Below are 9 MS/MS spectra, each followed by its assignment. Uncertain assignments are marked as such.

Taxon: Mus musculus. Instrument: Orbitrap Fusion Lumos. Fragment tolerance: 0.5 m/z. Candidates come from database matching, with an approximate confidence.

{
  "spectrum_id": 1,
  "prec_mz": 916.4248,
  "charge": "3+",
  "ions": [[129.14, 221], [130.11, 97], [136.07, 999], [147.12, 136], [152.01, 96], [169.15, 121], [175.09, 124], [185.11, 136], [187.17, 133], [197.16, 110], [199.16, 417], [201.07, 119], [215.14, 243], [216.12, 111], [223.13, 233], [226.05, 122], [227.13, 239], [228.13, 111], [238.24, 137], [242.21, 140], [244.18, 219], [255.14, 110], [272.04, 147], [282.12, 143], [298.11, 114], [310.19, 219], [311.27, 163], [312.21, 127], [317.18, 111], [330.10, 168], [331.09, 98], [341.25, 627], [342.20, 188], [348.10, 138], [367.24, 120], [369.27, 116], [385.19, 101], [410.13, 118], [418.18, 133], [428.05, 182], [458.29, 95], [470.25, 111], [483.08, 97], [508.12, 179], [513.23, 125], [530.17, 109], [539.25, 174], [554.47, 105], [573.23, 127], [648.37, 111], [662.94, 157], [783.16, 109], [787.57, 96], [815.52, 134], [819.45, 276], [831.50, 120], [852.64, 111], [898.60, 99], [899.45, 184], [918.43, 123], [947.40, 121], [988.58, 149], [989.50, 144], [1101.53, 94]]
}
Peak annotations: -
Best match: unassigned

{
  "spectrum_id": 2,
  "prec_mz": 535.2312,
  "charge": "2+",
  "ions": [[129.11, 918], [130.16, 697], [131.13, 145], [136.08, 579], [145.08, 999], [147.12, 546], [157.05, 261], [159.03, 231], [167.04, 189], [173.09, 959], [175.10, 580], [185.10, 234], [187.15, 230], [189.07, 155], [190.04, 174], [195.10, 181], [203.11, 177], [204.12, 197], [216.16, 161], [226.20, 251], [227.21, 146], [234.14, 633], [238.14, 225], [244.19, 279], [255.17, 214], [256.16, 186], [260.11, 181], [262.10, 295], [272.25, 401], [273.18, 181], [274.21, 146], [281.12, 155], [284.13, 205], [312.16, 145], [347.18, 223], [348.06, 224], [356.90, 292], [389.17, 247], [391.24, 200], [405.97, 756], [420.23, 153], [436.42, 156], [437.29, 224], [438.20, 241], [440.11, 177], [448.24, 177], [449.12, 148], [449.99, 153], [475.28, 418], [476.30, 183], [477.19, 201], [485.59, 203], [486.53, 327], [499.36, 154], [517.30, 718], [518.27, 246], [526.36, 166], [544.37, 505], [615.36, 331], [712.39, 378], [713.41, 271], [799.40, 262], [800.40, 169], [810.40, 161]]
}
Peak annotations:
147.12 y1
234.14 y2
475.28 y5
238.14 y5^2+
810.40 y8
405.97 y8^2+
173.09 b2
260.11 b3
129.11 y1-H2O
216.16 y2-H2O
544.37 y6-H3PO4
615.36 y7-H3PO4
712.39 y8-H3PO4
799.40 y9-H3PO4
145.08 a2
486.53 prec-H3PO4^2+
526.36 prec-H2O^2+
476.30 y5 13C
800.40 y9-H3PO4 13C
Best match: TASPAS[+79.9663]PSGSK - 98%
Formula: C40H69N12O20P
Error: -1.0 ppm
Protein: SH2 domain-containing protein 3C (Sh2d3c, Q9QZS8)

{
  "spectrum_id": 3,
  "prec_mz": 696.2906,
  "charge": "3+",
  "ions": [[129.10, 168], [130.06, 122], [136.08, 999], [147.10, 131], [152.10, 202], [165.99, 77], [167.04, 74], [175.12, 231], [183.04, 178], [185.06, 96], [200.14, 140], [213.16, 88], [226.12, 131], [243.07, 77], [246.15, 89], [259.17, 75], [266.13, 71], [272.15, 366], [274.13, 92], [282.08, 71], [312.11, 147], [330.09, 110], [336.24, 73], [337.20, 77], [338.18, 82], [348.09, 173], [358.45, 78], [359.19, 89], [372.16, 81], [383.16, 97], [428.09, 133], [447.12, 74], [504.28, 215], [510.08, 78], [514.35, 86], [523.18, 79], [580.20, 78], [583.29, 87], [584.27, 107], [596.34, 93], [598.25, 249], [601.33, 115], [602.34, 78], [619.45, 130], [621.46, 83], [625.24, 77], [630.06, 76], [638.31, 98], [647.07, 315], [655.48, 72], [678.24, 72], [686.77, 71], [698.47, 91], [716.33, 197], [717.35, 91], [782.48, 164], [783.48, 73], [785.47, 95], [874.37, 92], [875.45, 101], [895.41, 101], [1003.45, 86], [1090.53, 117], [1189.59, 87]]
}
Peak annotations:
175.12 y1
274.13 y2
504.28 y4
619.45 y5
716.33 y6
630.06 y17^3+
200.14 b2
601.33 y5-H2O
785.47 y7-H3PO4
1003.45 y9-H3PO4
1090.53 y10-H3PO4
1189.59 y11-H3PO4
895.41 y17-H3PO4^2+
183.04 b2-NH3
428.09 b5-NH3
259.17 a3
717.35 y6 13C
Best match: AQSSAMHSVSSMS[+79.9663]PDTEVR - 75%; else AQSSAMHSVSS[+79.9663]MSPDTEVR - 15%; else AQSSAMHSVS[+79.9663]SMSPDTEVR - 5%
Protein: Tyrosine-protein phosphatase non-receptor type 1 (Ptpn1, P35821)

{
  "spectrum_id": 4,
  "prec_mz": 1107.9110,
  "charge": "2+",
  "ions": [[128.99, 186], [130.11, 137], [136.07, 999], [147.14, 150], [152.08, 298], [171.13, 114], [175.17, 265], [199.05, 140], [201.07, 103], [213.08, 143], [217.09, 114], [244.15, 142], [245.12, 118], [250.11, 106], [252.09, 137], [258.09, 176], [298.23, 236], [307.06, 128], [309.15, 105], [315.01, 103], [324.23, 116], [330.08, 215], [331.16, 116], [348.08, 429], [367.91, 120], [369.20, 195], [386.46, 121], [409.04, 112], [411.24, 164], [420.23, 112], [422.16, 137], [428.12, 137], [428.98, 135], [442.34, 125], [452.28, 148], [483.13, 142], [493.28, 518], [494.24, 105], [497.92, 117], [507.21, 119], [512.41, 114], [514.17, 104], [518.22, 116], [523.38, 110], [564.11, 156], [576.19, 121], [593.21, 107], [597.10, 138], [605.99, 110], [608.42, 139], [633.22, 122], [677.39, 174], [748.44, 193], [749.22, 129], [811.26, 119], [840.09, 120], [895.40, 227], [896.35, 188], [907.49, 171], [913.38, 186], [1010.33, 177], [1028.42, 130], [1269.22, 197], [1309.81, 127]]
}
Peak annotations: -
Best match: no peptide assigned

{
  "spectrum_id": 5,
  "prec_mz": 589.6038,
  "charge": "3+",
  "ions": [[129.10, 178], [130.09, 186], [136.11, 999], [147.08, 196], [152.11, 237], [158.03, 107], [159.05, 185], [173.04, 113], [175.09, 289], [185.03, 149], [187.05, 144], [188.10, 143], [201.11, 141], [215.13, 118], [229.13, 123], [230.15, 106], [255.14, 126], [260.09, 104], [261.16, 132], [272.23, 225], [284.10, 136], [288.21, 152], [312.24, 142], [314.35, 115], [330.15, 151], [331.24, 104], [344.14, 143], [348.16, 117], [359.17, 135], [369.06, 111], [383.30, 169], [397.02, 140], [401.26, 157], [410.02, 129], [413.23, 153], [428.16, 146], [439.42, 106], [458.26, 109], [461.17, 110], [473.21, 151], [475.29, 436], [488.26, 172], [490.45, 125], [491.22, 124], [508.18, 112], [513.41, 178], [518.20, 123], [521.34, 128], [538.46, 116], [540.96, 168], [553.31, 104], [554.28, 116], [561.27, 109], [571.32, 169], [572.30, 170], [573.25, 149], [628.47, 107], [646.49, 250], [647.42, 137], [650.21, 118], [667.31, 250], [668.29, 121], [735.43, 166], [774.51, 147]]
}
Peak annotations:
175.09 y1
288.21 y2
401.26 y3
488.26 y4
646.49 y6
774.51 y8
561.27 b11^2+
158.03 y1-NH3
571.32 y5-H2O
572.30 y5-NH3
255.14 b3-H3PO4
540.96 b12-H3PO4^2+
383.30 y3-H2O or b7^2+
647.42 y6 13C
Best match: GS[+79.9663]QPDAELDGAGTSLLR - 95%
Formula: C69H116N21O31P
Error: +0.7 ppm
Protein: Proline-rich transmembrane protein 3 (Prrt3, Q6PE13)

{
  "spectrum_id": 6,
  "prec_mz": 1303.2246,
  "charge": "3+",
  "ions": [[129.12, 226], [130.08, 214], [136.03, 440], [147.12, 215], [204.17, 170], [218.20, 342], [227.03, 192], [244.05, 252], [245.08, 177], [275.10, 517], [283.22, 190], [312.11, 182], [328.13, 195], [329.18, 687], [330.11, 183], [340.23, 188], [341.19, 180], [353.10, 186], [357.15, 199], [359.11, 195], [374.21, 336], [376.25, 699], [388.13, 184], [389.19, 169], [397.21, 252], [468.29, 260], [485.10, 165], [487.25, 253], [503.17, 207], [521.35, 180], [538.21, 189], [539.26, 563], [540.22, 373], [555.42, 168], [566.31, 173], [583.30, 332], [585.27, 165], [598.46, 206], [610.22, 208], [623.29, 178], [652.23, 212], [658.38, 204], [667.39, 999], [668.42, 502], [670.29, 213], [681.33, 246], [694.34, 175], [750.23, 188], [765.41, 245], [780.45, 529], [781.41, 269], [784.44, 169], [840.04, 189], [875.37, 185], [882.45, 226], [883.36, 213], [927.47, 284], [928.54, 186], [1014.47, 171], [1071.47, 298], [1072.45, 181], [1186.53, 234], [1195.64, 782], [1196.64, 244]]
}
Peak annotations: -
Best match: no peptide assigned

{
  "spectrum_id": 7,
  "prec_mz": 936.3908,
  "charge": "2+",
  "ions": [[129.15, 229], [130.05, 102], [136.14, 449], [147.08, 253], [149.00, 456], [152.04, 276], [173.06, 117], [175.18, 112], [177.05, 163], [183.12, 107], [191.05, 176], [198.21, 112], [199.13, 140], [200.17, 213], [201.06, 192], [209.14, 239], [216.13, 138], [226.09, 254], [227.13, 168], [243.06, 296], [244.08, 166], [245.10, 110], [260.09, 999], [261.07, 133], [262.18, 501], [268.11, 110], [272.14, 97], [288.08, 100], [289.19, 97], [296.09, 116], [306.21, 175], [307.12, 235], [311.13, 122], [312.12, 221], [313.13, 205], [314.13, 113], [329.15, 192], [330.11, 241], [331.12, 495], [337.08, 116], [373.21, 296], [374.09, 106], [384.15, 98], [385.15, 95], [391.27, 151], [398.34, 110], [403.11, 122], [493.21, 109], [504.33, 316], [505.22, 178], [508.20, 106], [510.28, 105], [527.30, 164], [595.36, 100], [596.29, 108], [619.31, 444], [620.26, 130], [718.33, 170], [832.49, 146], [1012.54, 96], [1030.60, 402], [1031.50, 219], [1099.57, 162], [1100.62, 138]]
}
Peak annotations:
147.08 y1
262.18 y2
391.27 y3
504.33 y4
619.31 y5
718.33 y6
832.49 y7
1030.60 y9
260.09 b2
331.12 b3
129.15 y1-H2O
373.21 y3-H2O
1012.54 y9-H2O
1099.57 y10-H3PO4
243.06 b2-NH3
374.09 y3-H2O 13C
620.26 y5 13C
1031.50 y9 13C
1100.62 y10-H3PO4 13C
Best match: MQAESQS[+79.9663]PTNVDLEDK - 95%; else MQAES[+79.9663]QSPTNVDLEDK - 5%
Formula: C72H119N20O34PS
Error: +0.8 ppm
Protein: 182 kDa tankyrase-1-binding protein (Tnks1bp1, P58871)

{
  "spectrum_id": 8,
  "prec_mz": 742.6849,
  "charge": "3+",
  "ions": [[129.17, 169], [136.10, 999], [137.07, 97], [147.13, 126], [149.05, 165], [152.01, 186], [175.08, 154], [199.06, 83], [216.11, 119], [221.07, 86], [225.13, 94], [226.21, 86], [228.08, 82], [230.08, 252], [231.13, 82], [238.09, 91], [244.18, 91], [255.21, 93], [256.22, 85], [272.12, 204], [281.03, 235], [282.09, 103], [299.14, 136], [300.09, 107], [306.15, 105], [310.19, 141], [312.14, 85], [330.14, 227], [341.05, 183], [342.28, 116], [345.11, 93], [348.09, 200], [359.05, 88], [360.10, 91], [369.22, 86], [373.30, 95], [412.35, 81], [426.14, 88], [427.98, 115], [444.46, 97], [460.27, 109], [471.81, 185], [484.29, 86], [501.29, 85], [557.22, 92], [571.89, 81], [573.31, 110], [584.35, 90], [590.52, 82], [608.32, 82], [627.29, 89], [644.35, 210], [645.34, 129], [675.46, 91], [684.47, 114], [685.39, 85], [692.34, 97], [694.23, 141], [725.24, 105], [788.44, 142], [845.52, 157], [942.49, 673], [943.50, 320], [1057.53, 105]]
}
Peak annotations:
175.08 y1
272.12 y2
373.30 y3
460.27 y4
573.31 y5
788.44 y7
845.52 y8
942.49 y9
471.81 y9^2+
216.11 b2
199.06 b2-NH3
943.50 y9 13C
Best match: SKS[+79.9663]PASTSSVNGTPGSQLSTPR - 25%; else SKSPASTSSVNGT[+79.9663]PGSQLSTPR - 25%; else SKSPASTSS[+79.9663]VNGTPGSQLSTPR - 15%; else SKSPASTS[+79.9663]SVNGTPGSQLSTPR - 15%; else something unlisted - 20%

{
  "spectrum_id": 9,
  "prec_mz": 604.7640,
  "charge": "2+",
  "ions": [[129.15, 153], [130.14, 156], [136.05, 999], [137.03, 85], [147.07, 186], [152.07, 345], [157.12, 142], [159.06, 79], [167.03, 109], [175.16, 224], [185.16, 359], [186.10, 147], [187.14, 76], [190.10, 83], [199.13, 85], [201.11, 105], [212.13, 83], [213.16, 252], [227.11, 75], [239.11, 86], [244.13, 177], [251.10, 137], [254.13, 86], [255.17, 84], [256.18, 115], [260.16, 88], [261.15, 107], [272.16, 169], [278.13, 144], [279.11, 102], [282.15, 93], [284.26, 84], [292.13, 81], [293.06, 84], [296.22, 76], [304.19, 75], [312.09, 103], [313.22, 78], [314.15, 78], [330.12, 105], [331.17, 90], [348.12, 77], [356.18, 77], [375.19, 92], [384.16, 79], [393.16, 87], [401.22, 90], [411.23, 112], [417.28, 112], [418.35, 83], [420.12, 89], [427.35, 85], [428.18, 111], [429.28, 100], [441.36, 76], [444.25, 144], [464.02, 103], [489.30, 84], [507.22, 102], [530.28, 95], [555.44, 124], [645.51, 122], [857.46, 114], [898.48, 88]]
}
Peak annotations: -
Best match: unknown